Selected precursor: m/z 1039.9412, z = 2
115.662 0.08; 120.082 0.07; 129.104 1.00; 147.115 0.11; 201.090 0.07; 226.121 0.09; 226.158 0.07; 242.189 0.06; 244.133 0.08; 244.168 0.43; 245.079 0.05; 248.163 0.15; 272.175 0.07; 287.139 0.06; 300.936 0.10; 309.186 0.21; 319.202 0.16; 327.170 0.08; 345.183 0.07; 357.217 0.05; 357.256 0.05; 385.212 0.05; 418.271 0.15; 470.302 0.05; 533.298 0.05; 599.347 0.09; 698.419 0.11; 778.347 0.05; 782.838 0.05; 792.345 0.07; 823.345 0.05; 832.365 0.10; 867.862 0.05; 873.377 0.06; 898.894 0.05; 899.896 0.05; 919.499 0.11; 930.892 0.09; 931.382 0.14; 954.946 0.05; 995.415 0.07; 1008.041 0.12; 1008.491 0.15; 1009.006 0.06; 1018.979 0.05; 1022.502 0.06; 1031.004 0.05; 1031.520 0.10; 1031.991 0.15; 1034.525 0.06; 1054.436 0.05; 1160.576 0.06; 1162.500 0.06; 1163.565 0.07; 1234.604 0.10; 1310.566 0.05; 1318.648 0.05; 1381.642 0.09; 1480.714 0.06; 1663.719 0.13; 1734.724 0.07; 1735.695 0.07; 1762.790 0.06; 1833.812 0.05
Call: TDKPSGEM(+15.99)YHFSWYDEA
Probability: 90%
PTMs: oxidation on M8
Formula: C93H123N21O32S
Monoisotopic mass: 2077.8364 Da
Precursor error: +15.1 ppm
Matched intensity: 10%
Backbone bonds with an ion: 6 of 16
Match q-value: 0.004
Residues whose order the peaks leave open: T1-K3, P4-Y9, F11-Y14
Fragment matches:
930.892	b15^2+
327.170	b3-18
995.415	b16^2+
120.082	imm F
201.090	y2-18
345.183	b3
1162.500	b10
873.377	b14^2+
1054.436	y8
782.838	b13-18^2+
Another precursor seems to contribute: LKDLEVM(+15.99)AEDGTFEQLPK, charge 2, m/z 1040.03; its peaks: y1 147.115, b2 242.189, y2 244.168, b3 357.217, y3 357.256, b4 470.302, b5 599.347, b6 698.419, y8 919.499, y9 1034.525, y10 1163.565, y11 1234.604, y12 1381.642, y13 1480.714

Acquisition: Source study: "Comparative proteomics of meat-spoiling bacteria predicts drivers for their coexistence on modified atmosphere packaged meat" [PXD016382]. Conditions of this sample: material: bacterial cells; medium: meat simulation medium; time: exponential growth phase. Enzyme used for proteolysis: trypsin. MS instrument: Q Exactive HF-X | fragmentation: HCD.